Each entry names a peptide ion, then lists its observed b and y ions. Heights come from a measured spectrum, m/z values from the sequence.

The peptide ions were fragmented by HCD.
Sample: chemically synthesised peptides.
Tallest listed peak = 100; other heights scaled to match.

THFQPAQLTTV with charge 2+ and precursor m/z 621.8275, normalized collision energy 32
(514.241; 100) (b4)
(810.389; 74) (b7)
(219.134; 71) (y2)
(239.114; 67) (b2)
(386.182; 44) (b3)
(682.331; 43) (b6)
(923.473; 31) (b8)
(405.698; 30) (b7++)
(341.669; 26) (b6++)
(306.150; 19) (b5++)
(462.240; 11) (b8++)
(1024.521; 9) (b9)
(118.086; 8) (y1)
(320.182; 8) (y3)
(512.764; 7) (b9++)
(110.071; 3) (immonium H)
(611.294; 3) (b5)
(729.414; 3) (y7)

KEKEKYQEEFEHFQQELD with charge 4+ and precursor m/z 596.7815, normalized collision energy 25
(713.332; 100) (b16+++)
(670.330; 32) (b10++)
(134.045; 26) (y1)
(751.027; 15) (b17+++)
(627.632; 10) (b14+++)
(1069.495; 8) (b16++)
(247.129; 7) (y2)
(940.944; 4) (b14++)
(803.381; 2) (b12++)
(876.915; 2) (b13++)
(1004.974; 2) (b15++)

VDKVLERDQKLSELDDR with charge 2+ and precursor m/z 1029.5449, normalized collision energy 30
(922.497; 100) (y15++)
(290.146; 48) (y2)
(175.119; 35) (y1)
(955.521; 13) (b8)
(1768.944; 12) (b15)
(1103.569; 11) (y9)
(687.852; 8) (y11++)
(1883.971; 6) (b16)
(518.257; 5) (y4)
(840.494; 3) (b7)
(1218.596; 3) (y10)
(405.173; 2) (y3)
(442.266; 2) (b4)
(734.332; 2) (y6)
(847.416; 2) (y7)
(942.489; 2) (b16++)
(975.511; 2) (y8)
(1324.758; 2) (b11)
(1540.833; 2) (b13)
(1083.579; 1) (b9)
(1374.697; 1) (y11)

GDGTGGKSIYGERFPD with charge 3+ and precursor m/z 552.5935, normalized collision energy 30
(720.331; 100) (y6)
(663.328; 62) (y12++)
(883.394; 59) (y7)
(742.362; 48) (y14++)
(173.056; 22) (b2)
(231.098; 21) (y2)
(713.852; 19) (y13++)
(442.201; 16) (y7++)
(773.379; 16) (b9)
(1083.510; 13) (y9)
(660.295; 12) (b8)
(534.267; 10) (y4)
(634.817; 8) (y11++)
(996.479; 8) (y8)
(230.077; 7) (b3)
(713.341; 6) (b14++)
(331.125; 5) (b4)
(360.669; 5) (y6++)
(639.807; 5) (b13++)
(378.166; 4) (y3)
(573.263; 3) (b7)

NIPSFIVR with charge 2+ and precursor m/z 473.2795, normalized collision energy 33
(718.425; 100) (y6)
(621.372; 21) (y5)
(359.716; 14) (y6++)
(534.340; 12) (y4)
(228.134; 6) (b2)
(175.119; 5) (y1)
(387.271; 3) (y3)
(274.187; 2) (y2)